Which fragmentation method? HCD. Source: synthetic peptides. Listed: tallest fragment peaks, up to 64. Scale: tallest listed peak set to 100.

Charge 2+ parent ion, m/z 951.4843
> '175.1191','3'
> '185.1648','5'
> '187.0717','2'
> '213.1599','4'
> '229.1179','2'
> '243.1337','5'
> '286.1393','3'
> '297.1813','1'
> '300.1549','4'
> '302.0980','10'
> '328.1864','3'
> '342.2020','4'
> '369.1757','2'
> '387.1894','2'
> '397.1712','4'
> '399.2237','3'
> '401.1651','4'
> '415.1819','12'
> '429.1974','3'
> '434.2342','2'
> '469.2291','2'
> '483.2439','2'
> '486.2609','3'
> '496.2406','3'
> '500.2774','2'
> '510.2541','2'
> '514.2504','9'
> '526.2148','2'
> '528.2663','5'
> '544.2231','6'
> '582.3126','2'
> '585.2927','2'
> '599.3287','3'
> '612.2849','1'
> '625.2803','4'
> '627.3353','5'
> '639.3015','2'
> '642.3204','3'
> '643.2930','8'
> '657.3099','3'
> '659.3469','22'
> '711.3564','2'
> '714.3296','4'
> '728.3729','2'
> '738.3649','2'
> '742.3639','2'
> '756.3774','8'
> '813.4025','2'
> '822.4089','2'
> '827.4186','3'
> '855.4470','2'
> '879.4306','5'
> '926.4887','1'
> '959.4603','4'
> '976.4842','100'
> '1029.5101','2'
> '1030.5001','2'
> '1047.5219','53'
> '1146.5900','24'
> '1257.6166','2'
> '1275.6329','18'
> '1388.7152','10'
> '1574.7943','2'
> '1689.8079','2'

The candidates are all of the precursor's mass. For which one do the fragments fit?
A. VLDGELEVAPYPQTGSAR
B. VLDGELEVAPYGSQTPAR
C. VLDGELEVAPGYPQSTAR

C.

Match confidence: 0.99
Ions assigned: y9+ = 976.4842, y10+ = 1047.5219, y11+ = 1146.5900, y6+ = 659.3469, y12+ = 1275.6329, internal LDGE = 415.1819, internal DGE = 302.0980, y13+ = 1388.7152, b5+ = 514.2504, b7+ = 756.3774, internal EL = 243.1337, a2+ = 185.1648, y8+ = 879.4306, b6+ = 627.3353, internal LEV = 342.2020, internal GEL = 300.1549, y9-NH3+ = 959.4603, b2+ = 213.1599, b3+ = 328.1864, y6-NH3+ = 642.3204, internal GELE = 429.1974, y1+ = 175.1191, b5-H2O+ = 496.2406, internal LDG = 286.1393, internal LD = 229.1179, b8+ = 855.4470, y10-H2O+ = 1029.5101, internal GE = 187.0717, b7-H2O+ = 738.3649, y10-NH3+ = 1030.5001, y7+ = 822.4089, y4+ = 434.2342, y16+ = 1689.8079, y15+ = 1574.7943, y12-H2O+ = 1257.6166, b9+ = 926.4887